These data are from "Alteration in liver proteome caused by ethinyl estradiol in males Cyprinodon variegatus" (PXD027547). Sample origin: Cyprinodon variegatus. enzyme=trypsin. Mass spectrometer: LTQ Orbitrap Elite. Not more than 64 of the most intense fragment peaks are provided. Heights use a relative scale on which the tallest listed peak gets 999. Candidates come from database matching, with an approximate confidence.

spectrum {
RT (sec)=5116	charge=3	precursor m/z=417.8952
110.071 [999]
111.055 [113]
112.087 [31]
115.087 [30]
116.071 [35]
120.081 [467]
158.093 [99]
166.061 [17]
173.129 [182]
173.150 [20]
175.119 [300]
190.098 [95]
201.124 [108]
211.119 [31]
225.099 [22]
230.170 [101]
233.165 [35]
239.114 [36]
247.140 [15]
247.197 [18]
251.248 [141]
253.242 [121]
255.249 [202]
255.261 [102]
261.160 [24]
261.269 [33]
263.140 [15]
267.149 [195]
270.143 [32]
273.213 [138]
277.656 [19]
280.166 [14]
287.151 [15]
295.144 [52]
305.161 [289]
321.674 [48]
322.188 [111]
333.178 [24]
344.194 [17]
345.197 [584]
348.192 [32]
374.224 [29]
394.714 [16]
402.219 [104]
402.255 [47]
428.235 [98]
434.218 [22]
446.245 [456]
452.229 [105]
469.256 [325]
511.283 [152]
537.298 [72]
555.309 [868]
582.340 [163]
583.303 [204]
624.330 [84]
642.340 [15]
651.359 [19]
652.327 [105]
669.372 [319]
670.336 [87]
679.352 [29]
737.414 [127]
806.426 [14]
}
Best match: [TMT6plex]-DTHSIFFR
Confidence in the match: 99%
Modified residues: a TMT 6/10/11-plex tag on the N-terminus; Monoisotopic mass: 1250.6611 Da; Precursor mass error: +2.2 ppm; Protein match: Dolichyl-diphosphooligosaccharide--protein glycosyltransferase 48 kDa subunit (A0A3Q2FLN6); Location: 67-74; Order not shown by the fragments: none
Explained peaks: 110.071 immonium H, 112.087 immonium R-NH3, 120.081 immonium F, 158.093 y_1-NH3, 173.129 int(SI-CO), 175.119 y_1, 201.124 int(SI), 211.119 int(TH-CO), 225.099 int(HS), 230.170 intact tag, 233.165 int(IF-CO), 239.114 int(TH), 261.160 int(IF), 267.149 int(FF-CO), 295.144 int(FF), 305.161 y_2-NH3, 322.188 y_2, 345.197 b_1, 348.192 int(SIF), 394.714 y_6-H2O 2+, 428.235 b_2-H2O, 446.245 b_2, 452.229 y_3-NH3, 469.256 y_3, 555.309 a_3, 582.340 y_4, 583.303 b_3, 642.340 a_4, 651.359 y_5-H2O, 652.327 b_4-H2O, 669.372 y_5, 670.336 b_4, 806.426 y_6